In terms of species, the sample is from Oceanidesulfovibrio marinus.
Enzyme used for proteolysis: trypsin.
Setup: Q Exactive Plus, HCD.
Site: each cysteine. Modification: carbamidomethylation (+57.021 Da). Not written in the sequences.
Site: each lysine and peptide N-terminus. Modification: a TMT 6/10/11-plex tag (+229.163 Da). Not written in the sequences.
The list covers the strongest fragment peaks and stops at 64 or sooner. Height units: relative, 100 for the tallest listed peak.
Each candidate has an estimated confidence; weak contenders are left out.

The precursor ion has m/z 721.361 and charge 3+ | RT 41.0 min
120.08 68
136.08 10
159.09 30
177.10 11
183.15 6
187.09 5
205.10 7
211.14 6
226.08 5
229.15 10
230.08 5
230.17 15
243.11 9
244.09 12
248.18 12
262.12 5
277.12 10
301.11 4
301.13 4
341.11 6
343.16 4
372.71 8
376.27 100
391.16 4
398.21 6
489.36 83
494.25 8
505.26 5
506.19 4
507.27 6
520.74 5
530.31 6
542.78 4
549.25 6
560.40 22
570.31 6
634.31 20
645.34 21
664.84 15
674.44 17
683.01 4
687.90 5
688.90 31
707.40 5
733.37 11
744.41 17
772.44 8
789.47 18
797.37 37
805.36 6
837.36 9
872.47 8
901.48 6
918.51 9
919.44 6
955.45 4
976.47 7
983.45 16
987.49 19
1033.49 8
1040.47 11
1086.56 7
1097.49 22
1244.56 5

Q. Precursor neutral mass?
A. 2161.061 Da, the result of (m/z minus 1.00728) times 3.

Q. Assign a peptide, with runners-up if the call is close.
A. M[Oxidation]QEYWGGFEDNAIK [confident, 99%]

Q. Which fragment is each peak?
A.
120.08 imm(F)
136.08 imm(Y)
159.09 imm(W)
177.10 int GF-CO
205.10 int GF
230.08 int DN
230.17 tag ion
262.12 int GGF
277.12 int FE
301.11 int DNA
301.13 int WGG
376.27 y1+
391.16 int GGFE
489.36 y2+
505.26 b2+
506.19 int FEDN
560.40 y3+
570.31 b3-CH4SO+
634.31 b3+
674.44 y4+
733.37 b4-CH4SO+
772.44 y5-NH3+
789.47 y5+
797.37 b4+
901.48 y6-NH3+
918.51 y6+
955.45 a5+
976.47 b6-CH4SO+
983.45 b5+
1033.49 b7-CH4SO+
1040.47 b6+
1097.49 b7+
1244.56 b8+

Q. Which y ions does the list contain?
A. y1, y2, y3, y4, y5 and y6.

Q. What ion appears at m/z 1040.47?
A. Ion b6+ is the peak at m/z 1040.47: the first 6 residues (MQEYWG), charge 1+.